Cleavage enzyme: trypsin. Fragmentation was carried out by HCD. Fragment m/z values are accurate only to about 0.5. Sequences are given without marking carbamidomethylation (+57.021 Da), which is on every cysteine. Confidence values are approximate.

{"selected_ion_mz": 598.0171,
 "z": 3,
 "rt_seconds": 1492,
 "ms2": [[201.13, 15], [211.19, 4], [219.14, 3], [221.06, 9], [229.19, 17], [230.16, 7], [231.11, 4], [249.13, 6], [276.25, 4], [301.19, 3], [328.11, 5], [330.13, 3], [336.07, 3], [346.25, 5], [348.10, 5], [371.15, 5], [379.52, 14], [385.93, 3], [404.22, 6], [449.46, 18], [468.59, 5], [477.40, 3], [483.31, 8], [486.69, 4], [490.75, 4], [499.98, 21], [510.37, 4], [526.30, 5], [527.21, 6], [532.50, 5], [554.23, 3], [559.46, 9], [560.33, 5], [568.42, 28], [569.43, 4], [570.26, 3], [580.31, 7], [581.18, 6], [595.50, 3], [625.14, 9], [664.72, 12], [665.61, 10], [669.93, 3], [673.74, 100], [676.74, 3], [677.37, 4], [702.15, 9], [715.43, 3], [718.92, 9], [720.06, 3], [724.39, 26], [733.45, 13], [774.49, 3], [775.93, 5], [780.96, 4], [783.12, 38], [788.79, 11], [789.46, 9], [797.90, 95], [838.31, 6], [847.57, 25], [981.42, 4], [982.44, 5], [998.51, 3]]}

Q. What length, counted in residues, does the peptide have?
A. It has 16 residues.

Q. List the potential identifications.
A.
  VVFTPLHGTANKPVRR (very high)

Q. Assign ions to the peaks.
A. 346.25 = b3, 379.52 = y10 3+, 499.98 = y9 2+, 568.42 = y10 2+, 625.14 = y11 2+, 673.74 = y12 2+, 724.39 = y13 2+, 797.90 = y14 2+, 998.51 = y9

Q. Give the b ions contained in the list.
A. b3.

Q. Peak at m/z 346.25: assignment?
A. The peak at m/z 346.25 is assigned to b3, which represents the first 3 residues (VVF), charge 1+.

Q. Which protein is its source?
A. Phosphoglucomutase (pgcA, P18159), residues 232 to 247.

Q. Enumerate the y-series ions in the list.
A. y9, y10, y11, y12, y13 and y14.